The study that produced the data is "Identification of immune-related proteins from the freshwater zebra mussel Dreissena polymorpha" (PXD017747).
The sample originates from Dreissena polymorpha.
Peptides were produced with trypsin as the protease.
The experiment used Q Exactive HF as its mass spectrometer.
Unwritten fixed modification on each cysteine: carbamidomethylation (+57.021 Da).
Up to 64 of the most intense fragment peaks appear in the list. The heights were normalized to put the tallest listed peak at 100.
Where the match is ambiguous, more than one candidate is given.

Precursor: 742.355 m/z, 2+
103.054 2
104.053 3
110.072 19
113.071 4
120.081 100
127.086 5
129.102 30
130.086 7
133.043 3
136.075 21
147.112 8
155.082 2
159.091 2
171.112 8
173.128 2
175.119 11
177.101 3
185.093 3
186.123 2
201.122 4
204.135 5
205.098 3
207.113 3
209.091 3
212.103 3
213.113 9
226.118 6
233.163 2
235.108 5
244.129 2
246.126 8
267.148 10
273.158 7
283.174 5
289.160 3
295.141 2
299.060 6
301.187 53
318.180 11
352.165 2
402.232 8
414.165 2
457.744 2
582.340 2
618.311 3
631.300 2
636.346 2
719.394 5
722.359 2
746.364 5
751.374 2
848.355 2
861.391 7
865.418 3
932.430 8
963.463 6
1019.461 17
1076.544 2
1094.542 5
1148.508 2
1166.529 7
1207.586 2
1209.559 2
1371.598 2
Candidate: IGFFSADQDTTPGK
How sure: 99%
Modifications: none
Matched intensity: 66%
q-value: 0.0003
Precursor neutral mass: 1482.695 Da
Residues whose order the peaks leave open: I1-G2, D9-T10
Marked peaks: 120.081 F immonium, 127.086 internal PG-CO, 129.102 y1-H2O+, 130.086 y1-NH3+, 147.112 y1+, 155.082 internal PG, 171.112 b2+, 177.101 internal GF-CO, 186.123 y2-H2O+, 204.135 y2+, 205.098 internal GF, 207.113 internal FS-CO, 235.108 internal FS, 267.148 internal FF-CO, 283.174 y3-H2O+, 295.141 internal FF, 301.187 y3+, 318.180 b3+, 352.165 internal GFF, 402.232 y4+, 618.311 y6+, 746.364 y7+, 861.391 y8+, 932.430 y9+, 1019.461 y10+, 1148.508 y11-H2O+, 1166.529 y11+